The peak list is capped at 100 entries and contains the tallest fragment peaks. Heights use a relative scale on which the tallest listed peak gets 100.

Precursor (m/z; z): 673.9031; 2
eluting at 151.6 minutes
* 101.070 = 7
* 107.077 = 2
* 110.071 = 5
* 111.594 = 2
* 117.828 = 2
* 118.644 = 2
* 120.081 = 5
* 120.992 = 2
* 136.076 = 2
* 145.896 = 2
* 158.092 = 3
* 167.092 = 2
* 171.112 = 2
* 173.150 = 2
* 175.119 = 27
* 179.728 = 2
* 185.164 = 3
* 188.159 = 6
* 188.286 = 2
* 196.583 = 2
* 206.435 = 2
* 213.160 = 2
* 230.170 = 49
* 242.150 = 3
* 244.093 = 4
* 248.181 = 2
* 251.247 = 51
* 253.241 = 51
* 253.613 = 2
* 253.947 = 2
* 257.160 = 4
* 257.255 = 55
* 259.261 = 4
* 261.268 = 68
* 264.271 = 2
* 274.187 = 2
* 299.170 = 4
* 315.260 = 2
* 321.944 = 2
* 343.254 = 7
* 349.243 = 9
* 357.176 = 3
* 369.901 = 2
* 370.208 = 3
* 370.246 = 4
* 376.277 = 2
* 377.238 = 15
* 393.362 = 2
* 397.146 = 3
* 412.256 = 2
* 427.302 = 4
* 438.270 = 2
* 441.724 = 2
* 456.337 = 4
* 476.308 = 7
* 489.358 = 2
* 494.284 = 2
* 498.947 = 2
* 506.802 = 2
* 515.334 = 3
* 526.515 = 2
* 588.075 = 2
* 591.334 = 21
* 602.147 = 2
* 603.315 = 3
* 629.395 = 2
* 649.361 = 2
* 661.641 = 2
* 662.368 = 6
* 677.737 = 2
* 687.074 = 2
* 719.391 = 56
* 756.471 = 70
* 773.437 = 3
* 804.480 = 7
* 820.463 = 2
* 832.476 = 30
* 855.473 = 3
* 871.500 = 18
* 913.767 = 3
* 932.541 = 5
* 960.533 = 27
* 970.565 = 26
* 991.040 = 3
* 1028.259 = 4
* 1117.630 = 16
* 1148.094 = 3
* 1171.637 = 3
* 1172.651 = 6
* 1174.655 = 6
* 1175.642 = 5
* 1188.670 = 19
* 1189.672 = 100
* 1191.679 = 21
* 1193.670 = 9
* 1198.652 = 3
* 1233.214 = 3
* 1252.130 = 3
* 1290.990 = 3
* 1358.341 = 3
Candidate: [+229.1629]-FVDAGLQLVR
Reliability: secure
Not ruled out: none in contention
Modified residues: a TMT 6/10/11-plex tag on the N-terminus
Calculated monoisotopic mass: 1345.7921 Da
Backbone bonds with an ion: 9 of 9
Labelled peaks:
mz,ion
101.07,Q immonium
120.08,F immonium
158.09,y1-NH3
175.12,y1
230.17,tag ion
242.15,int AGL
244.09,int DAG
257.16,y2-NH3
274.19,y2
299.17,int GLQ
349.24,a1
357.18,int DAGL
370.21,int AGLQ
370.25,y3-NH3
377.24,b1
412.26,int GLQL
476.31,b2
515.33,y4
591.33,b3
662.37,b4
719.39,b5
756.47,y7
804.48,a6
832.48,b6
871.50,y8
932.54,a7
960.53,b7
970.57,y9

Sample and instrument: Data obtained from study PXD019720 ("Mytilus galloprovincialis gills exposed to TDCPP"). The biological source of the sample is Mytilus galloprovincialis. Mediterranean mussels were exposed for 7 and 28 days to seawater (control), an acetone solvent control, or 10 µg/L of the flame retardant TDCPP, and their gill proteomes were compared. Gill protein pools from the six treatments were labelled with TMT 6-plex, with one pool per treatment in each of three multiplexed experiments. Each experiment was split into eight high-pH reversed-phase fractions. Experimental condition: run type: fraction series; material: gills; mixed conditions: control, solvent control (acetone) and TDCPP 10 µg/L at 7 and 28 days; extract: high pH reversed-phase peptide fraction; fraction: fraction 6. Digestion enzyme: trypsin. Mass spectrometer: LTQ Orbitrap Elite.